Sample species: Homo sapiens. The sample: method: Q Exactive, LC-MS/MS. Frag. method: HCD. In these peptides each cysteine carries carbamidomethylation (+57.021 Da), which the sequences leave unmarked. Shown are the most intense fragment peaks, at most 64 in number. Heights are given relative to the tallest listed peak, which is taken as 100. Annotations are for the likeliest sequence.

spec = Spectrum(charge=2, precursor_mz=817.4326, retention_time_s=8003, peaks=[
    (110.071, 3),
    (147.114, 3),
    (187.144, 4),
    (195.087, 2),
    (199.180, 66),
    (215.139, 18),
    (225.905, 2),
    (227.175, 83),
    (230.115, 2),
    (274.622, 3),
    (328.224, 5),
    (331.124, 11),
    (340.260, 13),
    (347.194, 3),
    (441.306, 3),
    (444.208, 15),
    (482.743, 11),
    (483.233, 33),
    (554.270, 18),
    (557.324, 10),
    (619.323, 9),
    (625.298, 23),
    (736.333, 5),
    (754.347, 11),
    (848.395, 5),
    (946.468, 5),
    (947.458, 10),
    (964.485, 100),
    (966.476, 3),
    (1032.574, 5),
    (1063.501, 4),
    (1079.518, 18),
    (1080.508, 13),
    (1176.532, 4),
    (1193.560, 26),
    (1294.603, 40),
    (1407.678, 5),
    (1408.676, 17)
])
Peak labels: 483.233 is y5, 554.270 is y6 +A, 625.298 is y7 +A, 754.347 is y8 +E, 964.485 is y10 +PL, 482.743 is y10(2+), 1079.518 is y11 +D, 1193.560 is y12 +N, 1294.603 is y13 +T, 1407.678 is y14 +L, 227.175 is b2 +LL, 340.260 is b3 +L, 441.306 is b4 +T, 736.333 is y8-H2O, 946.468 is y10-H2O, 947.458 is y10-NH3, 1176.532 is y12-NH3, 199.180 is a2, 187.144 is internal LT-CO, 195.087 is internal HG, 215.139 is internal LT, 328.224 is internal LLT, 331.124 is internal TND, 444.208 is internal LTND, 619.323 is internal PLEAAH, 110.071 is H immonium
Possible sequences:
1. LLLTNDPLEAAHGGNV (confidence 0.99)
Elemental formula: C71H116N20O24; Error: +2.1 ppm; Matched intensity: 88%; From protein: Ornithine transcarbamylase, mitochondrial (OTC, P00480); Organism: Homo sapiens; Observed mass: 1632.851 Da; Order taken from the database: P7-L8, H12-V16